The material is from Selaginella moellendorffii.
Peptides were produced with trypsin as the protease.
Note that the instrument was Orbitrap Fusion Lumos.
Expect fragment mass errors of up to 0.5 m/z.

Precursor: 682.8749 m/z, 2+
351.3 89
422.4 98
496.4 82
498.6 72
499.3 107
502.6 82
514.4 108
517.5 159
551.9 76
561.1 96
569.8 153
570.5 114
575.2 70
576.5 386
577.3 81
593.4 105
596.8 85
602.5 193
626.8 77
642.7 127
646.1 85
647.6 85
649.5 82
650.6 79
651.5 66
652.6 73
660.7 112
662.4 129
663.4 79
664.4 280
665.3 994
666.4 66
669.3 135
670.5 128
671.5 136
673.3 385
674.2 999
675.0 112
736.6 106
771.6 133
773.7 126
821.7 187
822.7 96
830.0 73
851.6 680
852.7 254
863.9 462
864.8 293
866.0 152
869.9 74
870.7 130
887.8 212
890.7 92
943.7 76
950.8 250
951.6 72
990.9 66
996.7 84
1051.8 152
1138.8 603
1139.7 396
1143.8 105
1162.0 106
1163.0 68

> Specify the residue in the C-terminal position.
K = lysine.

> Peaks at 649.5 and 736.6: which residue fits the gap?
They sit 87.1 apart, and that matches serine (S) (residue mass 87.0).

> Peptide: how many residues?
A total of 13 residues.

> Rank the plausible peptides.
LLSTVDSNIAFGK
P(correct): 0.99
Lower-ranked matches: none

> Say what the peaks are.
- 351.3: y3
- 422.4: y4
- 649.5: y6
- 736.6: y7
- 851.6: y8
- 950.8: y9
- 1051.8: y10
- 1138.8: y11
- 626.8: y12^2
- 514.4: b5
- 943.7: b9
- 1162.0: b11
- 496.4: b5-H2O
- 996.7: b10-H2O
- 1143.8: b11-H2O
- 517.5: y5-H2O or y10-H2O^2
- 674.2: parent-H2O^2
- 852.7: y8 isotope
- 951.6: y9 isotope
- 1139.7: y11 isotope
- 1163.0: b11 isotope

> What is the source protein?
EF-hand domain-containing protein (SELMODRAFT_271550, D8SG62), residues 286 to 298; it is shared, with other genes numbering 1.

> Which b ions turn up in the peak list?
b5, b9 and b11.

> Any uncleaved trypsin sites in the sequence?
No.

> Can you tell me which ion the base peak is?
The ion at m/z 674.2 is parent-H2O^2, corresponding to the whole peptide after loss of water.